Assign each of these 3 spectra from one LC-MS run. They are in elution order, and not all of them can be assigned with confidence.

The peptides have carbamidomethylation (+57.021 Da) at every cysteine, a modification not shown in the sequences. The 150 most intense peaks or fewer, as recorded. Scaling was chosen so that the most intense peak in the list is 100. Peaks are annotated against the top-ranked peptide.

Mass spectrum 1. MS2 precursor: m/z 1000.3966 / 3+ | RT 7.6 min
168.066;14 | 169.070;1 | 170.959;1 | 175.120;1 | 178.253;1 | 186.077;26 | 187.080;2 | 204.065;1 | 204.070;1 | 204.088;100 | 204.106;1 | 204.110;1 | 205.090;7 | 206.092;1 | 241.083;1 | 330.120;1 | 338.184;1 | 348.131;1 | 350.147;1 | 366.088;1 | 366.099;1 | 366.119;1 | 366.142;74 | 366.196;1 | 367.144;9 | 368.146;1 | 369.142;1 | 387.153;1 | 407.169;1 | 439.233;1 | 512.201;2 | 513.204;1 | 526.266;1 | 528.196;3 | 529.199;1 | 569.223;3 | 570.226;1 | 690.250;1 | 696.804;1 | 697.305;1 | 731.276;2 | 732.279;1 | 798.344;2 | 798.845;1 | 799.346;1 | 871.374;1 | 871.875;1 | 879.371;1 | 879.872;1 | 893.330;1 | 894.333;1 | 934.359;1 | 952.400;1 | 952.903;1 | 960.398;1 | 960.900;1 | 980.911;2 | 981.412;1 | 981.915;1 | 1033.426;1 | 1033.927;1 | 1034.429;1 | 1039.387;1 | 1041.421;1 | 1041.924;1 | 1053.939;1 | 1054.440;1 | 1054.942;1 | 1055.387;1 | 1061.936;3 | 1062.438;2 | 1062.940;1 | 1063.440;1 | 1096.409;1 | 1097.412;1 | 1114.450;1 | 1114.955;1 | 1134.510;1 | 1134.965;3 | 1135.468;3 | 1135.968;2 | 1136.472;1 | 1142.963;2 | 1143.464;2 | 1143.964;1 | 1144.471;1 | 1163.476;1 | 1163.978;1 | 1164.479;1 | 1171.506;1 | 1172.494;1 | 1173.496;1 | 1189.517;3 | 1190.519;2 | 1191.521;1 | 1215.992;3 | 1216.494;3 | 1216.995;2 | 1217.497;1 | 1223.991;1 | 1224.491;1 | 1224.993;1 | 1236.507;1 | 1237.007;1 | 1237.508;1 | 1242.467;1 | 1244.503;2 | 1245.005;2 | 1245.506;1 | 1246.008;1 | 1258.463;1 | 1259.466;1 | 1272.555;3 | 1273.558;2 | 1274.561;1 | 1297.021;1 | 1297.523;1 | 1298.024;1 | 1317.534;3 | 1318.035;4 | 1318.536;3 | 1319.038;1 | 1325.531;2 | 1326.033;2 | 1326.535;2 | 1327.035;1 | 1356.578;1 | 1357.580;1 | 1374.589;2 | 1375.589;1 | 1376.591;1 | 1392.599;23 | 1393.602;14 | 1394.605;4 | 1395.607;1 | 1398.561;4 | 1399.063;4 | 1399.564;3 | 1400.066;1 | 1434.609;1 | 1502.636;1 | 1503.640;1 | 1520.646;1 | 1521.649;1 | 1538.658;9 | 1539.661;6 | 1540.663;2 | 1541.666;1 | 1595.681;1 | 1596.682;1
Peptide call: unknown

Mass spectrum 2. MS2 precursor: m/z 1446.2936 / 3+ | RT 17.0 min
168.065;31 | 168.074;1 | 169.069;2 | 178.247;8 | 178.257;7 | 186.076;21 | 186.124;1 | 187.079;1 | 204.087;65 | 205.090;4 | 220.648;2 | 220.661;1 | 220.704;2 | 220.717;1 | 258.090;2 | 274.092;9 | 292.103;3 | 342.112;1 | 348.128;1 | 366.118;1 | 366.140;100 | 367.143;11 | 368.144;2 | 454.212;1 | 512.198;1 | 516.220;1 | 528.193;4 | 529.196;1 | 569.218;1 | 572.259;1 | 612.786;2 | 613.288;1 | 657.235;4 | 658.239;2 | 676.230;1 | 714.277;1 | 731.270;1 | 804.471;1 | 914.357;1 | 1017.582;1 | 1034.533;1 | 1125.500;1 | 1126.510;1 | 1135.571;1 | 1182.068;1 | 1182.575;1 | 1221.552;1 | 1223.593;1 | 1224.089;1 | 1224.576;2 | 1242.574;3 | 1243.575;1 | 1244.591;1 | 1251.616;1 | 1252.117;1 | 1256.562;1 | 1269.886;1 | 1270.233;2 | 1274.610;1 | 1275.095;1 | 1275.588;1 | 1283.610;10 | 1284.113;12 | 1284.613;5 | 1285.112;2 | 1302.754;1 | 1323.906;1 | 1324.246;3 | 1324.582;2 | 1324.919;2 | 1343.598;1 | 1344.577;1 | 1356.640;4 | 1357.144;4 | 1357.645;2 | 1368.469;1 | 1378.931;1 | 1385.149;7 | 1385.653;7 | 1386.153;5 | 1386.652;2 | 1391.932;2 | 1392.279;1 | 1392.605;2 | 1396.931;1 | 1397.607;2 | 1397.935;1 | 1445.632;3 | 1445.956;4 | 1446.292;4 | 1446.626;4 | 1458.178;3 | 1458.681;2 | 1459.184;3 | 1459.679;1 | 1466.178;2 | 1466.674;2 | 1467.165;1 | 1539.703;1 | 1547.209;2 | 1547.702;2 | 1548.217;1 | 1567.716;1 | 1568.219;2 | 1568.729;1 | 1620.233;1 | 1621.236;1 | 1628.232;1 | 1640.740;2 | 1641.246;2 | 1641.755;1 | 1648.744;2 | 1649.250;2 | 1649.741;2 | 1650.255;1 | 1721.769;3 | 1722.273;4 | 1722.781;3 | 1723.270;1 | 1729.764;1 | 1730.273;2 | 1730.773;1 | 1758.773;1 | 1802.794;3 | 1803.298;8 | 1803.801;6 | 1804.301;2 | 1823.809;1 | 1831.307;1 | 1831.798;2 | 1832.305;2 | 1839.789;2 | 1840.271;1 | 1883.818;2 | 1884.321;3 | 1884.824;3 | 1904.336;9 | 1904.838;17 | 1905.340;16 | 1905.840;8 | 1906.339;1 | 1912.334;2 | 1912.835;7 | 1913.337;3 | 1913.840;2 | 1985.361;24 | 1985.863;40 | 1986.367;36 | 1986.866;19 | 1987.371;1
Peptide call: none found

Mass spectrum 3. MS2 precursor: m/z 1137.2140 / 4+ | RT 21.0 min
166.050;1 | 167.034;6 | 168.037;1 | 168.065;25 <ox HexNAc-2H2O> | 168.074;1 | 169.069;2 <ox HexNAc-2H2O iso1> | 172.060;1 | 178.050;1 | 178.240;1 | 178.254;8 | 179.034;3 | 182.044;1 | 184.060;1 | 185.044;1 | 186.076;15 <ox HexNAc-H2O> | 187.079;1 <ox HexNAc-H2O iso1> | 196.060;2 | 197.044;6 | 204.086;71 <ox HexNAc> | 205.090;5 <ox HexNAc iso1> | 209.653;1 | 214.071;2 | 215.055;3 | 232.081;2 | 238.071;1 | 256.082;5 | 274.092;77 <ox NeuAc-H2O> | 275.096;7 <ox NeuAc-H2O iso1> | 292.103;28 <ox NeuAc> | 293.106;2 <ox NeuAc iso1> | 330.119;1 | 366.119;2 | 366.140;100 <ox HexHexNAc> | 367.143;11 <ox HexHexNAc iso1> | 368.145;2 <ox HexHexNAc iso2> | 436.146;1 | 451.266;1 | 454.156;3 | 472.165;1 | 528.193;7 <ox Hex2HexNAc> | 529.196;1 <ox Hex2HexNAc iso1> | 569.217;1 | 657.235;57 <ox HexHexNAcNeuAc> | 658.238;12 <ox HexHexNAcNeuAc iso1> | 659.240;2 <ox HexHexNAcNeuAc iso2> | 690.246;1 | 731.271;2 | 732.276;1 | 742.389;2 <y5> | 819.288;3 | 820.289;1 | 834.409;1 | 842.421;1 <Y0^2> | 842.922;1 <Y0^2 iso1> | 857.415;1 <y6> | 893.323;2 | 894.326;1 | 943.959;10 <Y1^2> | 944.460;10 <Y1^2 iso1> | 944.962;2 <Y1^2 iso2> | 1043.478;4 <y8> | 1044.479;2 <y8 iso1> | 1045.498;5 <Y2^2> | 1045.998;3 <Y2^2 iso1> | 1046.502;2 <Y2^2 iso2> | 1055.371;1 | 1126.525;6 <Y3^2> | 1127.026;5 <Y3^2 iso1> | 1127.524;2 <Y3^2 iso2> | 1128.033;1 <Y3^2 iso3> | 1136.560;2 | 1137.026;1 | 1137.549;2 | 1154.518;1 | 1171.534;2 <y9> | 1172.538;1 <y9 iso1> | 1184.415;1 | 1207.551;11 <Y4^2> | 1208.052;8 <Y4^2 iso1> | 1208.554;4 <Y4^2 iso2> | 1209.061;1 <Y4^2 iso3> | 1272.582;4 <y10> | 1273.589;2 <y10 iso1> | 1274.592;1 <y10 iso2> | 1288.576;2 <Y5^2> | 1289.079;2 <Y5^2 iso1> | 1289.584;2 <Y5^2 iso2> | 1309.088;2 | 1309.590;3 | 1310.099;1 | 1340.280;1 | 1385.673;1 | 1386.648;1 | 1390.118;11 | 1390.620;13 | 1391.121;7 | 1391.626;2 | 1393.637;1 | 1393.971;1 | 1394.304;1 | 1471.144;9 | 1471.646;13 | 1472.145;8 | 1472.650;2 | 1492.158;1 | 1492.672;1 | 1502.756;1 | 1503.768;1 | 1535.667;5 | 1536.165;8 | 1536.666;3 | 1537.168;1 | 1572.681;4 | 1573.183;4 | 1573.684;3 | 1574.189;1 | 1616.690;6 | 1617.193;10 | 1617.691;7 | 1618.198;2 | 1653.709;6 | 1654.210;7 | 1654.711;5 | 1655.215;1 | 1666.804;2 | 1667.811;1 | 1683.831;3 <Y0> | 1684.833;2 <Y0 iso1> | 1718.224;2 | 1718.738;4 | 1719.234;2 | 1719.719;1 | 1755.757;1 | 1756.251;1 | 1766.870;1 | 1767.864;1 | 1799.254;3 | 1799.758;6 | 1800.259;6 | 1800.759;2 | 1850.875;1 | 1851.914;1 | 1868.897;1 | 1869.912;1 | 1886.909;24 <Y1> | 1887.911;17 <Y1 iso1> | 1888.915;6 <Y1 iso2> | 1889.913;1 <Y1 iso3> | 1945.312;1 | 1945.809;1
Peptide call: LAN(+2861.00)LTQGEDQYYLR with an M+1 precursor
Confidence: high
Organism: Homo sapiens
Order not fixed by the main ion series: L1-L4, G7-E8, Q10-R14

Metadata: Sample species: Homo sapiens. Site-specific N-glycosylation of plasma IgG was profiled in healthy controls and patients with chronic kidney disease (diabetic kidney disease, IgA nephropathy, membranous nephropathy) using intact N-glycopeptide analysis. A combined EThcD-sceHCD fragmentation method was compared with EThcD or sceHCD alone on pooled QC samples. The proteins underwent trypsin digestion. Acquisition: HCD on Orbitrap Fusion Lumos.